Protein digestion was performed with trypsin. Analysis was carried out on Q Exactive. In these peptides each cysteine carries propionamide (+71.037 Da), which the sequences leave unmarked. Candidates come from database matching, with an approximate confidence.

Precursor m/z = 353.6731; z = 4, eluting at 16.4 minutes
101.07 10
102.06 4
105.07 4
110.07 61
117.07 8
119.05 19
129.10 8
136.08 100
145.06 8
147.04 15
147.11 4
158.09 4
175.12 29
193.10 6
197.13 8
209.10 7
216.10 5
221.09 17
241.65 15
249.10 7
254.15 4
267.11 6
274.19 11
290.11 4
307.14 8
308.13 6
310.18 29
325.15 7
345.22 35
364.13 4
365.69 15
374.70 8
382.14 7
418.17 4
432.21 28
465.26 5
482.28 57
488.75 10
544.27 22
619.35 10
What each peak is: 101.07 (Q immonium), 102.06 (E immonium), 110.07 (H immonium), 117.07 (GS-CO internal), 136.08 (Y immonium), 145.06 (GS internal), 158.09 (y1-NH3), 175.12 (y1), 193.10 (a2), 209.10 (HA internal), 216.10 (SQ internal), 221.09 (b2), 241.65 (y4++), 249.10 (EH-H2O internal), 267.11 (EH internal), 274.19 (y2), 290.11 (b3-H2O), 308.13 (b3), 310.18 (y5++), 345.22 (y3), 364.13 (DEH-H2O internal), 365.69 (y6-H2O++), 374.70 (y6++), 382.14 (DEH internal), 418.17 (b4-H2O), 432.21 (y7++), 465.26 (y4-NH3), 482.28 (y4), 488.75 (y8++), 544.27 (y9-NH3++), 619.35 (y5)
Proposed peptide: YGSQIDEHHAVR [low]; else YGSQLDEHHAVR [low]
Leucine and isoleucine cannot be told apart here.
Neutral mass: 1410.663 Da